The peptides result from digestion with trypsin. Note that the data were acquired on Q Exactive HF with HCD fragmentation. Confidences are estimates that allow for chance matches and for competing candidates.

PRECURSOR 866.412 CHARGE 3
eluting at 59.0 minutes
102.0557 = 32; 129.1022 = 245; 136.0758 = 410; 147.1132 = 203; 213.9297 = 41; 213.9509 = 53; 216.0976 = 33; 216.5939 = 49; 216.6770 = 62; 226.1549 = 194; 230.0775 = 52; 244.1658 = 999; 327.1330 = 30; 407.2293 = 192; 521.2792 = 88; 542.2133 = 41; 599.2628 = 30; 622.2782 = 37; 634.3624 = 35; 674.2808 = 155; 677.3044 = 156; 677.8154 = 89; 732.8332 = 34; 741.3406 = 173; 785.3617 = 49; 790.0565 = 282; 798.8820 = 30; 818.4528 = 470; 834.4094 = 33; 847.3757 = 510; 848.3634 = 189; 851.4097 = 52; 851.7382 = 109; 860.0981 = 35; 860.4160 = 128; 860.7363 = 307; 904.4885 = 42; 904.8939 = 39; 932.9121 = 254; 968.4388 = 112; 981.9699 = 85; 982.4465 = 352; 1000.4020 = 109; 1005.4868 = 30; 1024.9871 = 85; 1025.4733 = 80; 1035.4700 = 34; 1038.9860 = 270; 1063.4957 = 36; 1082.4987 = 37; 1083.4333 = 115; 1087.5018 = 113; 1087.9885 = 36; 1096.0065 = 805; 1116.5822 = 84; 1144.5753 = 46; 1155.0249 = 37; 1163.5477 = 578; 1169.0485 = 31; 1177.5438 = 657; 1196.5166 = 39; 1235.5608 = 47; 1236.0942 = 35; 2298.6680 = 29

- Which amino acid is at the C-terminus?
  That is lysine (K).

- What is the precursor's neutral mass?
  With 1.00728 as the proton mass, (m/z − 1.00728) × 3 = 2596.214 Da.

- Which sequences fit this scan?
  NDVCRPGRYYEQPDNGVLNYPK, probability 0.99

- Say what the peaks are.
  [(147.1132, "y1"), (244.1658, "y2"), (407.2293, "y3"), (521.2792, "y4"), (634.3624, "y5"), (904.4885, "y8"), (1116.5822, "y10"), (1005.4868, "y17(2+)"), (790.0565, "y20(3+)"), (230.0775, "b2"), (677.3044, "b11(2+)"), (741.3406, "b12(2+)"), (847.3757, "b14(2+)"), (932.9121, "b16(2+)"), (982.4465, "b17(2+)"), (1038.9860, "b18(2+)"), (1096.0065, "b19(2+)"), (1177.5438, "b20(2+)"), (129.1022, "y1-18"), (226.1549, "y2-18"), (732.8332, "b12-17(2+)"), (1087.5018, "b19-17(2+)"), (860.4160, "prec-18(3+)"), (860.7363, "prec-17(3+)"), (327.1330, "int YY"), (102.0557, "imm E"), (136.0758, "imm Y")]